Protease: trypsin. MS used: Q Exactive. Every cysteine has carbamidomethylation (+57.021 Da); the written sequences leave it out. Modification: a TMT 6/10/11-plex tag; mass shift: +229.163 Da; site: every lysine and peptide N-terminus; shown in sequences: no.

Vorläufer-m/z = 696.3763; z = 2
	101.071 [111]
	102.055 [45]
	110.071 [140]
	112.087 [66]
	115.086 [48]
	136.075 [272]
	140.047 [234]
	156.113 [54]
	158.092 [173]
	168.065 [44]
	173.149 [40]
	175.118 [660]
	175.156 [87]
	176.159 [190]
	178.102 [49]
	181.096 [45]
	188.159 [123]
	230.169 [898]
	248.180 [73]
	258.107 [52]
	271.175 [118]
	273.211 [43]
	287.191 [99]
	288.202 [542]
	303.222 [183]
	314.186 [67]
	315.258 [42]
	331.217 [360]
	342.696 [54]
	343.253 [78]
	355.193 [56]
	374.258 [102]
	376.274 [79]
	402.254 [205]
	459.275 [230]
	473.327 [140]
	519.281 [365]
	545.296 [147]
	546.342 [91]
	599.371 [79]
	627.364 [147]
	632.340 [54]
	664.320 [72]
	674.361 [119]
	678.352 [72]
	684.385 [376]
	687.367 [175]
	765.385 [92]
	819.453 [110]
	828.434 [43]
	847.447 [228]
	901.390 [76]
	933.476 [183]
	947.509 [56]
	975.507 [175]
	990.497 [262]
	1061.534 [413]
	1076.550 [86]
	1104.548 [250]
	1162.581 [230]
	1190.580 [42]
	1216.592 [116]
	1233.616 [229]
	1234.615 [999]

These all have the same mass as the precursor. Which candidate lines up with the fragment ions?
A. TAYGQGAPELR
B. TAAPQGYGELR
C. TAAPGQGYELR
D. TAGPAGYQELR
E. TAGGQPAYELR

It is D, TAGPAGYQELR. Matched b and y ion counts: 8 for A, 8 for B, 10 for C, 14 for D and 10 for E.

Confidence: 99%
What each peak is:
mz,ion
175.12,y1
288.20,y2
765.39,y6
933.48,y8
990.50,y9
1061.53,y10
331.22,b1
402.25,b2
459.28,b3
627.36,b5
684.39,b6
847.45,b7
975.51,b8
1104.55,b9
158.09,y1-NH3
271.18,y2-NH3
303.22,a1
374.26,a2
599.37,a5
819.45,a7
947.51,a8
1076.55,a9
687.37,parent-H2O++
258.11,int. QE
101.07,imm. Q
102.06,imm. E
112.09,imm. R-NH3
136.08,imm. Y
230.17,tag ion